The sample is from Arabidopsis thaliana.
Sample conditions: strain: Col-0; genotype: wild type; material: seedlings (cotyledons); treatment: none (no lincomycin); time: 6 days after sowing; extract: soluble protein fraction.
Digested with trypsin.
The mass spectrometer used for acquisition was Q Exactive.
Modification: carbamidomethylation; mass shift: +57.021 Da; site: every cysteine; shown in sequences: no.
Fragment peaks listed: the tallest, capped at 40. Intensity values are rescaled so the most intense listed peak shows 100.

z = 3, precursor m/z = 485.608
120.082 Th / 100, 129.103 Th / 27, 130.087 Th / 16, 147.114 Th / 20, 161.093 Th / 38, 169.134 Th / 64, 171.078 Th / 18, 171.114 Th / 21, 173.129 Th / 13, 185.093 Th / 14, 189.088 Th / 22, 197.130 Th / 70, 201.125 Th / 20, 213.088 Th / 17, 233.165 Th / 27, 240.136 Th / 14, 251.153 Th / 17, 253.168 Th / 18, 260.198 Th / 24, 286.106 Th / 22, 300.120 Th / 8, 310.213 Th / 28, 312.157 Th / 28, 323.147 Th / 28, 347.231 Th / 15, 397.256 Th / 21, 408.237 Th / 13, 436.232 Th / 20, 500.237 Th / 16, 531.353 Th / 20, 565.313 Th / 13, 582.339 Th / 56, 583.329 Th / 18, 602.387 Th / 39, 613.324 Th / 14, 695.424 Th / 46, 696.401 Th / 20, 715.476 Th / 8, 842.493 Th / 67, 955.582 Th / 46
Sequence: TSDPVLFIANHLK
Assignment confidence: 99%
Modified residues: none | Matched intensity: 78% | Bonds covered: 8 of 12 | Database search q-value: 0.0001 | Neutral mass: 1453.802 Da
Identified fragments:
147.114: y1
260.198: y2
397.256: y3
582.339: y5
695.424: y6
842.493: y7
955.582: y8
189.088: b2
500.237: b5
613.324: b6
129.103: y1-H2O
130.087: y1-NH3
565.313: y5-NH3
171.078: b2-H2O
286.106: b3-H2O
161.093: a2
169.134: internal-PV-CO
185.093: internal-DP-CO
197.130: internal-PV
213.088: internal-DP
251.153: internal-HL
300.120: internal-SDP
310.213: internal-PVL
312.157: internal-DPV
323.147: internal-ANH
436.232: internal-IANH
120.082: F immonium